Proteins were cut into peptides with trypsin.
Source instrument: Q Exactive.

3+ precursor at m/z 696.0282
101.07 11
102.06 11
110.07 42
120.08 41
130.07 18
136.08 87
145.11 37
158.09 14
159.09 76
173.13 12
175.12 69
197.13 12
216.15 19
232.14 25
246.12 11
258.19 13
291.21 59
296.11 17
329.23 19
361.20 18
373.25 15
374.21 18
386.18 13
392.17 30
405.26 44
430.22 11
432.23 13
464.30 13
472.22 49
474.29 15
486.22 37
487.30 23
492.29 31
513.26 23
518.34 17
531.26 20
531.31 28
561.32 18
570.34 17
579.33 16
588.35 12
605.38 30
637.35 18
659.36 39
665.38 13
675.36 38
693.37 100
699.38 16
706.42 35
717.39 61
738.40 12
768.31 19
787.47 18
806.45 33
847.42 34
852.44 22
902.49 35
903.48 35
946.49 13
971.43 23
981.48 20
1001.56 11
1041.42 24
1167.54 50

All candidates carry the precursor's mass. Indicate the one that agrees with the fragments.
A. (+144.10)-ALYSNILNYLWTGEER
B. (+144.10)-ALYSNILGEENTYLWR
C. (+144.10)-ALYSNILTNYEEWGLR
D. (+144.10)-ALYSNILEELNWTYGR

Option B: (+144.10)-ALYSNILGEENTYLWR. b and y ions with a match: 8 for A, 14 for B, 9 for C and 9 for D.

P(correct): 99%
Matched peaks:
mz,ion
102.06,imm(E)
136.08,imm(Y)
145.11,tag ion
158.09,y1-NH3
159.09,imm(W)
175.12,y1
216.15,b1
329.23,b2
361.20,y2
464.30,a3
474.29,y3
492.29,b3
561.32,b4-H2O
579.33,b4
637.35,y4
665.38,a5
675.36,b5-H2O
693.37,b5
738.40,y5
806.45,b6
852.44,y6
981.48,y7
1167.54,y9